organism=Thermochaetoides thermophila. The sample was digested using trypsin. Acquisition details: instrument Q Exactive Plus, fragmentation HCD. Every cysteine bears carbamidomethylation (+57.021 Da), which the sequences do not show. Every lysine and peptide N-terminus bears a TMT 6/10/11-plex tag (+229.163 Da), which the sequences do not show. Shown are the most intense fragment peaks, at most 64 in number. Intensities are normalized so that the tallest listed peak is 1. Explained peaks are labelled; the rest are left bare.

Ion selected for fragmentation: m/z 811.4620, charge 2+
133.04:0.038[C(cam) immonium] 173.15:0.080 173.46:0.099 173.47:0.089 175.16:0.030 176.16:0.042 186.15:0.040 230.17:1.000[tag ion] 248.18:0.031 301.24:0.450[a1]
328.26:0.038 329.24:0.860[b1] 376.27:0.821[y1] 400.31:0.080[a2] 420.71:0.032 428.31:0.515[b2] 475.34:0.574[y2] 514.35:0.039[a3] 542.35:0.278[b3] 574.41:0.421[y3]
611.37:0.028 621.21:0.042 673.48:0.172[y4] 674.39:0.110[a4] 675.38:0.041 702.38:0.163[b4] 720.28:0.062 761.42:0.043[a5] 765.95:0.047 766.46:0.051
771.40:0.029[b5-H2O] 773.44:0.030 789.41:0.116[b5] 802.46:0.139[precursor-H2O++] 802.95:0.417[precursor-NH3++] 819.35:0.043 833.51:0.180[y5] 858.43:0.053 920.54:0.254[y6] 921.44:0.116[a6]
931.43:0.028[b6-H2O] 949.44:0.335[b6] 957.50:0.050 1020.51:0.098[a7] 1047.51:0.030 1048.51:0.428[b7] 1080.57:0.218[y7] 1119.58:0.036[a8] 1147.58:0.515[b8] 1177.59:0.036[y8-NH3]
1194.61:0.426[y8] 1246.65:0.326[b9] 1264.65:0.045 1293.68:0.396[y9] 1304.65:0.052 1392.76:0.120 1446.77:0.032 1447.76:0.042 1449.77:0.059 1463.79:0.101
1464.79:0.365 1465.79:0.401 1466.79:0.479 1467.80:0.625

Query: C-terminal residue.
The residue is lysine (K).

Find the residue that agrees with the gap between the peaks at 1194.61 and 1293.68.
Here the gap is 99.07, a match for valine (V) with its residue mass of 99.07.

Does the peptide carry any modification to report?
The answer is no.

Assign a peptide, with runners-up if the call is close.
VVNCSCVVVK
Conf.: 0.99
Alternatives: -

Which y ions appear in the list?
y1, y2, y3, y4, y5, y6, y7, y8 and y9.

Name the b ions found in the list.
b1, b2, b3, b4, b5, b6, b7, b8 and b9.